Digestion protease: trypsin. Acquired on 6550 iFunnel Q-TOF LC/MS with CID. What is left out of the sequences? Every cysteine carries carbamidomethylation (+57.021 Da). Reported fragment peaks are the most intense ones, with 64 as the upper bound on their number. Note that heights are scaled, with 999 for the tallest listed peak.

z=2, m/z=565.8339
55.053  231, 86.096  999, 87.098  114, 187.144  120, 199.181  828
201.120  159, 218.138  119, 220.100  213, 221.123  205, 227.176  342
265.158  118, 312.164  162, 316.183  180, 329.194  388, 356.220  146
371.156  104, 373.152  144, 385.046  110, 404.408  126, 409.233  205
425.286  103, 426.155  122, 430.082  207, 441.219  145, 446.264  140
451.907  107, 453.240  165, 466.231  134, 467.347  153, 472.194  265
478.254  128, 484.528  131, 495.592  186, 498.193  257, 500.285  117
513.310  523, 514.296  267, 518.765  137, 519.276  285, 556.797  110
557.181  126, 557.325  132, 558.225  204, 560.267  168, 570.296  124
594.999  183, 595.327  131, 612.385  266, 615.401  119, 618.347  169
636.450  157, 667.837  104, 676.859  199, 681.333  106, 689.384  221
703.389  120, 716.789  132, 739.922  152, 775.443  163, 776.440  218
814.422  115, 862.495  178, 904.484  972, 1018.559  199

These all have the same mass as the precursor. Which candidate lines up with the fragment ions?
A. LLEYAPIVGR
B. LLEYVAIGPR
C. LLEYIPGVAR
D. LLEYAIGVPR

(B)
Counting the matched b and y ions gives 6 for A, 10 for B, 6 for C and 7 for D.

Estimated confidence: high
Peak annotations: 329.194 y3, 513.310 y5, 612.385 y6, 775.443 y7, 904.484 y8, 227.176 b2, 356.220 b3, 519.276 b4, 618.347 b5, 689.384 b6, 312.164 y3-NH3, 500.285 y9-H2O²⁺, 199.181 a2, 557.325 parent-NH3²⁺, 86.096 immonium L/I